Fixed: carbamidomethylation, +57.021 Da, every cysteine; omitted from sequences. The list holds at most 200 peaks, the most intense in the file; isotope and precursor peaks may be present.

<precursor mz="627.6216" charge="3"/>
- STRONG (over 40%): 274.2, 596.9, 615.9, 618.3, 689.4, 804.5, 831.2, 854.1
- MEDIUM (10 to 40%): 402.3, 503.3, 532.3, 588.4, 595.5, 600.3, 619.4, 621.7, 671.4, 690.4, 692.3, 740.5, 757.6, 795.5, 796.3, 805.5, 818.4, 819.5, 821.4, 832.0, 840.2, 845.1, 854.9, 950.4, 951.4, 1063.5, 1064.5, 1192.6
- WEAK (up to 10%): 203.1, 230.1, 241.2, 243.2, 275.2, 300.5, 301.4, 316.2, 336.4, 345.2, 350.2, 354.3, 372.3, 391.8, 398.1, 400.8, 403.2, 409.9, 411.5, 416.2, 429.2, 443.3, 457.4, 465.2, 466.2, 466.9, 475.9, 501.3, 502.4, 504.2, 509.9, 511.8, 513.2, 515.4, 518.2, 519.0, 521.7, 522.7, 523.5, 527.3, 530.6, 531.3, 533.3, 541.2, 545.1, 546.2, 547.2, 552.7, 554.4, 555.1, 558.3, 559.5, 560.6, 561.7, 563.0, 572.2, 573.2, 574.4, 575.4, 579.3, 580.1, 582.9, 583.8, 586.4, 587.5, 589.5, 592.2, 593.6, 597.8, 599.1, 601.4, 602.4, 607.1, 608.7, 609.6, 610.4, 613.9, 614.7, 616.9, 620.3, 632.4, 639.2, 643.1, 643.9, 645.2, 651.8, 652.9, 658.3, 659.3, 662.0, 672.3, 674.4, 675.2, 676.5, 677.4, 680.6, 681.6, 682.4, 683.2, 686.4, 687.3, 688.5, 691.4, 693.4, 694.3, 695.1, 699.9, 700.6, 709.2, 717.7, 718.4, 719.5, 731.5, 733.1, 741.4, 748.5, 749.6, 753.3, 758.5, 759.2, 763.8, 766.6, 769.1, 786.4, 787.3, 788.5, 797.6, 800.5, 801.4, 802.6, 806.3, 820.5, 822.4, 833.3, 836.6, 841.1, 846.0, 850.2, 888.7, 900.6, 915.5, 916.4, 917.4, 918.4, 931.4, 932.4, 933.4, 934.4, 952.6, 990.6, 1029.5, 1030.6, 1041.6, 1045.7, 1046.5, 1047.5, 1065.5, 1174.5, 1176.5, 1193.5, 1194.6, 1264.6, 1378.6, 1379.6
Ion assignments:
203.1: b2
274.2: y2
350.2: b3
402.3: y3
403.2: y3 iso1
465.2: b4
503.3: y4
504.2: y4 iso1
532.3: b9 2+
579.3: b5
580.1: b5 iso1
595.5: y10 2+
596.9: b10 2+
600.3: y5-H2O
618.3: y5
619.4: y5 iso1
621.7: p-H2O 3+
671.4: y6-H2O
672.3: y6-H2O iso1
689.4: y6
690.4: y6 iso1
692.3: b6
693.4: b6 iso1
740.5: b13 2+
757.6: y13-H2O 2+
795.5: b14-H2O 2+
800.5: y7-H2O
804.5: b14 2+
818.4: y7
819.5: y7 iso1
821.4: b7
822.4: b7 iso1
831.2: y14-H2O 2+
840.2: y14 2+
845.1: b15-H2O 2+
854.1: b15 2+
931.4: y8
950.4: b8
951.4: b8 iso1
1063.5: b9
1064.5: b9 iso1
1192.6: b10
1193.5: b10 iso1
1378.6: b12
1379.6: b12 iso1
Match: SDFDNLEELEADTQVR - 0.99
Calculated monoisotopic mass: 1879.8436 Da
Error: -0.3 ppm
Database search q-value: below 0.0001
Protein match: Preprotein translocase subunit SecA (B2M23_11610, A0AAC9QUY4)
Position in protein: 79-94
Organism: Eubacterium limosum
Observed mass: 1879.843 Da
Order not shown by the fragments: S1-D2

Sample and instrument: The material is from Eubacterium limosum. Sample details: strain: ATCC 8486; material: cells; medium: defined medium with 50 mM proline betaine; treatment: growth substrate proline betaine. Enzyme: trypsin. The experiment used Orbitrap Fusion as its mass spectrometer. Fragment masses are of low resolution, good to about 0.5 m/z.